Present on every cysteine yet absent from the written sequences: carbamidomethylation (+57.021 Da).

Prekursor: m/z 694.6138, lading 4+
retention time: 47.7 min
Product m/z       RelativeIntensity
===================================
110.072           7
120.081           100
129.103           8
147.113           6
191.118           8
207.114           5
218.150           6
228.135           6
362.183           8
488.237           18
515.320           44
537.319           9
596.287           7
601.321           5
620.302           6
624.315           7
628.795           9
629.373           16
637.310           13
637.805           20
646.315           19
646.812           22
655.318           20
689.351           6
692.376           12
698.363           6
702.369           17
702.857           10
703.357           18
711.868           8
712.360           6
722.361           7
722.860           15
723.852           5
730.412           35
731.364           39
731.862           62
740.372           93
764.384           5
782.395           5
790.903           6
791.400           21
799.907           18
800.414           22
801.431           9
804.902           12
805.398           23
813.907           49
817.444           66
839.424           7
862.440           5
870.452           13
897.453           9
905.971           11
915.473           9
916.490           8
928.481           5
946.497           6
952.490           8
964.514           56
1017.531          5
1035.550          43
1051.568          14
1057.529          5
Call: QLHYVGHSQGTTIGFIAFSTNPSLAK with an M+1 precursor - 0.90
Mods: none | Molecular formula: C126H192N34O37 | Backbone bonds with an ion: 12 of 25 | Source protein: Gastric triacylglycerol lipase (LIPF, P07098) | Protein positions: 165-190 | Organism: Homo sapiens
Peak assignments: {"y1": 147.113, "y2": 218.150, "y5": 515.320, "y7": 730.412, "y8": 817.444, "y9": 964.514, "y10": 1035.550, "b6": 698.363, "b12^2": 655.318, "b13^2": 711.868, "b14^2": 740.372, "b15^2": 813.907, "b16^2": 870.452, "b17^2": 905.971, "y1-H2O": 129.103, "y8-NH3": 800.414, "y9-H2O": 946.497, "y10-H2O": 1017.531, "b3-NH3": 362.183, "b5-NH3": 624.315, "b11-NH3^2": 596.287, "b12-H2O^2": 646.315, "b12-NH3^2": 646.812, "b13-H2O^2": 702.857, "b14-H2O^2": 731.364, "b14-NH3^2": 731.862, "b15-H2O^2": 804.902, "b15-NH3^2": 805.398, "b17-NH3^2": 897.453, "imm. H": 110.072, "imm. F": 120.081, "b13-H2O^2 M+1": 703.357}

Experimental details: Sample source (organism): Homo sapiens. Proteolytic enzyme: trypsin. Spectra were acquired by HCD fragmentation.